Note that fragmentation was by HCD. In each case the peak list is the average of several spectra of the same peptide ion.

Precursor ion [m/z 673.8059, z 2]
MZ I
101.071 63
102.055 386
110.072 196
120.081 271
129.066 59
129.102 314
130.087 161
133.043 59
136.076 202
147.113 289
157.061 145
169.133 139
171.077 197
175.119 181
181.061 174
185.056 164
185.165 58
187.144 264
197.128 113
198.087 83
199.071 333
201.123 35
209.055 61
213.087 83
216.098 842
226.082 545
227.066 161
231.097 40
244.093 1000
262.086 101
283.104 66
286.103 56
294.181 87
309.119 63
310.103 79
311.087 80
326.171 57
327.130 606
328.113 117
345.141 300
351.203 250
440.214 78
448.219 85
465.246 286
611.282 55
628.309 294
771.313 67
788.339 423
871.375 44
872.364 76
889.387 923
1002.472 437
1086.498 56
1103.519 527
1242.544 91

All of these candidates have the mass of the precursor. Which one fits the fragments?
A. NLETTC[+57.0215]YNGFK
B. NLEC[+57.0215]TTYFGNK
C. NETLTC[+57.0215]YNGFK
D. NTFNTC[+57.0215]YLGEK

C, peptide NETLTC[+57.0215]YNGFK. Matched b and y fragment ions: 7 for A, 4 for B, 11 for C and 2 for D.

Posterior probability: 0.99
Fragment matches:
102.055: Imm-E
120.081: Imm-F
129.102: y1-H2O
130.087: y1-NH3
133.043: Imm-C(cam)
136.076: Imm-Y
147.113: y1
213.087: internal-ET-H2O
216.098: a2
226.082: b2-H2O
227.066: b2-NH3
231.097: internal-ET
244.093: b2
262.086: internal-TC[+57.0215]
294.181: y2
327.130: b3-H2O
328.113: b3-NH3
345.141: b3
351.203: y3
440.214: b4-H2O
448.219: y4-NH3
465.246: y4
611.282: y5-NH3
628.309: y5
771.313: y6-NH3
788.339: y6
871.375: y7-H2O
872.364: y7-NH3
889.387: y7
1002.472: y8
1086.498: y9-NH3
1103.519: y9